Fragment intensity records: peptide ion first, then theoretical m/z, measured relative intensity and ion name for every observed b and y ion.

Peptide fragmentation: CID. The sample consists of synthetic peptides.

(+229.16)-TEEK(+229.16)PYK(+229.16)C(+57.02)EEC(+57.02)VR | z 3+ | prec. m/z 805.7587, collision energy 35
[274.19,22] (y2); [331.22,33] (b1); [426.67,11] (y6++); [434.22,22] (y3); [460.26,22] (b2); [473.78,22] (b4++); [563.26,67] (y4); [589.30,78] (b3)
[603.84,44] (b6++); [605.30,67] (y7++); [692.30,67] (y5); [735.36,100] (y9++); [852.33,33] (y6); [862.49,22] (b8++); [913.99,100] (y10++); [927.01,44] (b9++)
[946.56,33] (b4); [978.51,78] (y11++); [991.53,67] (b10++); [1043.61,78] (b5); [1121.08,100] (b12++); [1206.68,11] (b6); [1209.59,11] (y7); [1469.71,11] (y9)

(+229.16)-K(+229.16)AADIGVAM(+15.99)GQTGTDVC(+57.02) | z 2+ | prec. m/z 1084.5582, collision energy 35
[587.43,7] (b1); [592.87,3] (b8++); [652.26,6] (y6); [658.47,5] (b2); [666.39,3] (b9++); [694.90,2] (b10++); [729.50,7] (b3); [758.93,10] (b11++)
[780.32,1] (y7); [809.46,9] (b12++); [837.34,5] (y8); [837.97,5] (b13++); [844.53,63] (b4); [888.49,9] (b14++); [946.00,100] (b15++); [957.61,22] (b5)
[984.38,5] (y9); [995.54,52] (b16++); [1014.63,10] (b6); [1055.41,7] (y10); [1113.70,35] (b7); [1184.74,26] (b8); [1211.50,5] (y12); [1324.59,15] (y13)
[1331.78,13] (b9); [1388.80,3] (b10); [1516.86,10] (b11); [1581.69,1] (y16); [1617.90,2] (b12)

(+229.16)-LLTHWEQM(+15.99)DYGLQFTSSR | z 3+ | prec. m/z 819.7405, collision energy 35
[262.15,3] (y2); [343.25,17] (b1); [349.18,17] (y3); [450.23,27] (y4); [456.34,17] (b2); [529.77,7] (y9++); [557.39,33] (b3); [587.28,10] (y10++)
[597.30,60] (y5); [642.83,40] (b8++); [660.80,7] (y11++); [694.44,100] (b4); [725.36,83] (y6); [781.88,50] (b10++); [810.39,30] (b11++); [838.44,27] (y7)
[866.93,37] (b12++); [880.52,27] (b5); [882.39,27] (y14++); [895.46,93] (y8); [930.96,33] (b13++); [950.92,7] (y15++); [1001.44,7] (y16++); [1004.50,13] (b14++)
[1009.57,33] (b6); [1055.02,7] (b15++); [1057.98,3] (y17++); [1058.53,83] (y9); [1137.63,10] (b7); [1142.05,13] (b17++); [1173.55,47] (y10); [1320.59,20] (y11)
[1399.69,3] (b9); [1448.65,17] (y12); [1577.69,13] (y13)

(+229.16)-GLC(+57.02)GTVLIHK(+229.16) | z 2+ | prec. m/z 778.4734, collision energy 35
[287.19,12] (b1); [376.28,73] (y1); [400.28,16] (b2); [470.31,2] (y6++); [498.82,3] (y7++); [513.33,100] (y2); [560.31,22] (b3); [578.84,3] (y8++)
[590.84,36] (b9++); [617.33,11] (b4); [626.42,44] (y3); [635.38,5] (y9++); [718.38,33] (b5); [739.50,81] (y4); [817.44,57] (b6); [838.57,17] (y5)
[930.53,92] (b7); [939.62,9] (y6); [996.64,26] (y7); [1043.61,100] (b8); [1156.67,32] (y8); [1180.67,39] (b9); [1269.76,4] (y9)

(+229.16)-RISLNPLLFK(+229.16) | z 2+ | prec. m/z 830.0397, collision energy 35
[376.28,100] (y1); [386.27,22] (b1); [407.26,2] (b5++); [455.79,13] (b6++); [499.36,3] (b2); [512.33,10] (b7++); [523.34,80] (y2); [537.35,3] (y7++)
[568.87,13] (b8++); [586.39,9] (b3); [636.43,42] (y3); [637.41,12] (y9++); [642.41,15] (b9++); [699.47,20] (b4); [749.51,13] (y4); [813.51,99] (b5)
[846.57,82] (y5); [910.57,6] (b6); [960.61,24] (y6); [1023.65,25] (b7); [1073.69,12] (y7); [1136.74,41] (b8); [1160.72,21] (y8); [1273.81,38] (y9)
[1283.80,58] (b9)

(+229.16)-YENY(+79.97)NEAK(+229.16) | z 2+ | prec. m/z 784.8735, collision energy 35
[345.70,5] (y4++); [376.28,90] (y1); [393.23,63] (b1); [447.31,92] (y2); [522.28,99] (b2); [524.24,3] (y6++); [576.36,35] (y3); [588.76,7] (y7++)
[636.32,48] (b3); [690.40,34] (y4); [879.35,28] (b4); [933.43,27] (y5); [993.39,38] (b5); [1047.47,100] (y6); [1122.43,89] (b6); [1176.51,15] (y7)
[1193.47,68] (b7)

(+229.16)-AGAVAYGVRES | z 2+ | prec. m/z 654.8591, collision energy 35
[301.21,3] (b1); [358.23,21] (b2); [391.19,5] (y3); [429.27,34] (b3); [476.25,1] (y9++); [490.26,3] (y4); [504.76,1] (y10++); [528.33,45] (b4)
[537.82,100] (b9++); [547.28,25] (y5); [599.37,62] (b5); [602.34,96] (b10++); [710.35,18] (y6); [762.43,32] (b6); [781.38,35] (y7); [819.46,43] (b7)
[880.45,22] (y8); [918.52,23] (b8); [951.49,21] (y9); [1008.51,3] (y10)

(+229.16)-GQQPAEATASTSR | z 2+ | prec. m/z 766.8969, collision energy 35
[262.15,1] (y2); [287.19,7] (b1); [363.20,2] (y3); [415.25,27] (b2); [450.23,7] (y4); [521.27,6] (y5); [543.31,72] (b3); [622.32,7] (y6)
[623.80,2] (y12++); [640.36,1] (b4); [693.35,53] (y7); [711.40,12] (b5); [822.40,5] (y8); [840.44,48] (b6); [893.43,5] (y9); [911.48,17] (b7)
[990.49,100] (y10); [1012.53,13] (b8); [1083.56,19] (b9); [1118.54,13] (y11); [1170.60,5] (b10); [1246.60,5] (y12); [1271.64,5] (b11); [1358.67,9] (b12)

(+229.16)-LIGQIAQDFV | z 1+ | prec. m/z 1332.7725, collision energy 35
[456.34,9] (b2); [513.36,6] (b3); [641.42,35] (b4); [754.50,38] (b5); [825.54,25] (b6); [953.60,25] (b7); [990.53,2] (y9); [1068.63,100] (b8)
[1215.69,41] (b9)

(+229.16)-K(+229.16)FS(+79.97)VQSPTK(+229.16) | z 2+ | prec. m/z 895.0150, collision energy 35
[331.21,3] (y4++); [376.28,54] (y1); [395.24,2] (y5++); [444.77,6] (y6++); [477.32,9] (y2); [528.27,3] (y7++); [564.81,2] (b5++); [574.38,100] (y3)
[587.43,55] (b1); [601.80,3] (y8++); [608.33,2] (b6++); [656.86,24] (b7++); [661.41,91] (y4); [707.38,30] (b8++); [734.50,29] (b2); [789.47,53] (y5)
[888.54,17] (y6); [901.49,3] (b3); [1000.56,4] (b4); [1055.53,17] (y7); [1128.62,38] (b5); [1202.60,13] (y8); [1215.65,8] (b6); [1312.71,5] (b7)
[1413.75,4] (b8)